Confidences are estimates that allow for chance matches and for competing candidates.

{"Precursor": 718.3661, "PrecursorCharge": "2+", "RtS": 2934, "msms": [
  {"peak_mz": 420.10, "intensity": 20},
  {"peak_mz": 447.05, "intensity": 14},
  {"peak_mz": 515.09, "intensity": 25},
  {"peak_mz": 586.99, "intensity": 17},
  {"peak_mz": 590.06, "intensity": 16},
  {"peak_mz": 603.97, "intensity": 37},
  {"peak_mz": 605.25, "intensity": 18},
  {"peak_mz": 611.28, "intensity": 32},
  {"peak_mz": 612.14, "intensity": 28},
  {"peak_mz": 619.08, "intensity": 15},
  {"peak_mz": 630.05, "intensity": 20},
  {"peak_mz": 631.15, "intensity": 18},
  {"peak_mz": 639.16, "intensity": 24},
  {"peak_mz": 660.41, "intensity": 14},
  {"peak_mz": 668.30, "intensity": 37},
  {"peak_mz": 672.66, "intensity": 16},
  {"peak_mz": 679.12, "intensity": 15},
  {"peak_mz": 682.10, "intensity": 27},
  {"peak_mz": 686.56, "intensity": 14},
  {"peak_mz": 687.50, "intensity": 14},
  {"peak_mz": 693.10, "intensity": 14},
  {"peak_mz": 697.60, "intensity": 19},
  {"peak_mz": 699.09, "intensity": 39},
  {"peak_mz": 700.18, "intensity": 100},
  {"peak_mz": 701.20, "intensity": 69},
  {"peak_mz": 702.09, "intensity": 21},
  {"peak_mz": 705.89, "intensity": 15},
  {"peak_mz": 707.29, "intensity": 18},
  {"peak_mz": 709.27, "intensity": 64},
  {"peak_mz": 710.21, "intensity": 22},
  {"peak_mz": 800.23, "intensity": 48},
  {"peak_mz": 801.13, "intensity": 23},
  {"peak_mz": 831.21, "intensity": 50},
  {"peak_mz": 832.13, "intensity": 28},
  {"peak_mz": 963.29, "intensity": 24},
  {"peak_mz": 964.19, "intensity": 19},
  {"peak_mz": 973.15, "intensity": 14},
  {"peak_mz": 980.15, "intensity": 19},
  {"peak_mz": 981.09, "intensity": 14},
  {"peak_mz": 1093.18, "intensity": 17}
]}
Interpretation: VNMQYGLDPTIGK
Est. probability: 98%
Monoisotopic mass: 1434.7177 Da
Bonds covered: 5 of 12
Identified fragments: 515.09 -> y5, 630.05 -> y6 +D, 800.23 -> y8 +GL, 963.29 -> y9 +Y, 693.10 -> b6, 619.08 -> b5-NH3, 709.27 -> precursor-H2O 2+, 801.13 -> y8 isotope

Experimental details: Proteolysis was carried out with trypsin. Ion dissociation was performed by CID. Fragment m/z values are accurate only to about 0.5.